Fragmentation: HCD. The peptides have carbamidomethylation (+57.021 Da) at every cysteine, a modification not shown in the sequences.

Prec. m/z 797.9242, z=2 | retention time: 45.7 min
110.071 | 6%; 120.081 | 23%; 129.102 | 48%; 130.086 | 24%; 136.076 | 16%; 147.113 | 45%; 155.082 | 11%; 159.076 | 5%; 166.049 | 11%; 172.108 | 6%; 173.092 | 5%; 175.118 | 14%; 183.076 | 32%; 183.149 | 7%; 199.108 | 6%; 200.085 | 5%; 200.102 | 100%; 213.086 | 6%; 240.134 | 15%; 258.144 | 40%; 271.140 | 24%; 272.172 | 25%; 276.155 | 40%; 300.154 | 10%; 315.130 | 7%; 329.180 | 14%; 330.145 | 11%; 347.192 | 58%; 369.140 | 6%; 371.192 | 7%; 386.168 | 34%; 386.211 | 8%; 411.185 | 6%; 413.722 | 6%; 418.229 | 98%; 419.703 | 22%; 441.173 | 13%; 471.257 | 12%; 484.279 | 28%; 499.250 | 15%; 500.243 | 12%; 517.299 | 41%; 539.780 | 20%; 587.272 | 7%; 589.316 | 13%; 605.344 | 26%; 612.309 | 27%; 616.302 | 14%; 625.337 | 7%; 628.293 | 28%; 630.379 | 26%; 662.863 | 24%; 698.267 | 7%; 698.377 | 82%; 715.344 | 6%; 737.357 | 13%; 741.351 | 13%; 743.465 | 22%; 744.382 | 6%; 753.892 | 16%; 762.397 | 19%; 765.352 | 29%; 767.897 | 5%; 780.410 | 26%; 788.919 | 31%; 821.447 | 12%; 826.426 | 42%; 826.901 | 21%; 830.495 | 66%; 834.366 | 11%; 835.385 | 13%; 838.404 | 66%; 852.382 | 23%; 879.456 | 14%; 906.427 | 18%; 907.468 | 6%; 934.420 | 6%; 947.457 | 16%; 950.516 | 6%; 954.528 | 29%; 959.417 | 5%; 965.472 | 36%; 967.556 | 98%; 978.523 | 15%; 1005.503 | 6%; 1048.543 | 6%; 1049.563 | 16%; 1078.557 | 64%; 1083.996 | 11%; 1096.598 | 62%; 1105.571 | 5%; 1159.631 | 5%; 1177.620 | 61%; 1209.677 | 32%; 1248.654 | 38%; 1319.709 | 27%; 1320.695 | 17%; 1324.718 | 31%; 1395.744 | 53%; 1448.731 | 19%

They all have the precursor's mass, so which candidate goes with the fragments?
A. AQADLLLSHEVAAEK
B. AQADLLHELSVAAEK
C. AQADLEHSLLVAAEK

Candidate C: AQADLEHSLLVAAEK.

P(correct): 99%
Annotation:
y1 +K	147.11
y2 +E	276.16
y3 +A	347.19
y4 +A	418.23
y5 +V	517.30
y6 +L	630.38
y7 +L	743.47
y8 +S	830.50
y9 +H	967.56
y9++	484.28
y10 +E	1096.60
y11 +L	1209.68
y11++	605.34
y12 +D	1324.72
y12++	662.86
y13 +A	1395.74
y13++	698.38
y14++ +Q	762.40
b2 +AQ	200.10
b3 +A	271.14
b4 +D	386.17
b5 +L	499.25
b6 +E	628.29
b7 +H	765.35
b8 +S	852.38
b9 +L	965.47
b10 +L	1078.56
b10++	539.78
b11 +V	1177.62
b11++	589.32
b12 +A	1248.65
b14 +AE	1448.73
y1-H2O	129.10
y1-NH3	130.09
y2-H2O	258.14
y3-H2O	329.18
y14-NH3++	753.89
b2-NH3	183.08
b4-NH3	369.14
b8-H2O	834.37
b9-H2O	947.46
a2	172.11
a5	471.26
a7	737.36
precursor-H2O++	788.92
ADL internal	300.15
QAD internal	315.13
VAAE internal	371.19
H immonium	110.07